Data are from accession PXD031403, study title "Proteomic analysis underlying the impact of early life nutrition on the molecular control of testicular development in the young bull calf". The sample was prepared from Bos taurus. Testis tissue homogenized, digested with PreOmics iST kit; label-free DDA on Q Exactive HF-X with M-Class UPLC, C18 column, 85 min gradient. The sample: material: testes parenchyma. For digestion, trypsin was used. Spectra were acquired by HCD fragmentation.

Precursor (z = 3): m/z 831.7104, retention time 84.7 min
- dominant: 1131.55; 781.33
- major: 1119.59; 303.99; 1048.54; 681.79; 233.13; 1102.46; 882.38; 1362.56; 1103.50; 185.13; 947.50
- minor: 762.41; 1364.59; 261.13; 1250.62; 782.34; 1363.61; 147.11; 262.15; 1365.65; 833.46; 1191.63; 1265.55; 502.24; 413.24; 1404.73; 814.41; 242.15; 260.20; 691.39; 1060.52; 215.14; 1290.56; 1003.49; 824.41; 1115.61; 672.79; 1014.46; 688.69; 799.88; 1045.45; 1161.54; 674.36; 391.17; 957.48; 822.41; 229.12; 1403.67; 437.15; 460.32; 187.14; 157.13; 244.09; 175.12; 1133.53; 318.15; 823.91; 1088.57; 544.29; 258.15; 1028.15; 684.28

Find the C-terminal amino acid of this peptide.
Arginine (R)

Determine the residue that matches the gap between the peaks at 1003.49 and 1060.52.
The gap comes to 57.03. The residue that fits is glycine (G), residue mass 57.02.

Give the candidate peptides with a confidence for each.
ELRDFNLDGAPYGYTPFC(cam)DSR [0.99]

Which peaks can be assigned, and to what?
175.12 → y1
215.14 → a2
244.09 → internal DGA
262.15 → y2
318.15 → internal PYG
391.17 → y6++
502.24 → b8++
672.79 → y11-H2O++
681.79 → y11++
684.28 → y5
781.33 → y6
882.38 → y7
1003.49 → b8
1045.45 → y8
1060.52 → b9
1102.46 → y9
1131.55 → b10
1362.56 → y11
Further peaks fit a co-eluting peptide: LALDMATNAAC(cam)ASLLK (2+, m/z 831.93): y1 147.11, b2 185.13, y2 260.20, b4 413.24, y6 691.39, y7 762.41, y8 833.46, y9 947.50, y10 1048.54, y11 1119.59, y13 1365.65, b14 1403.67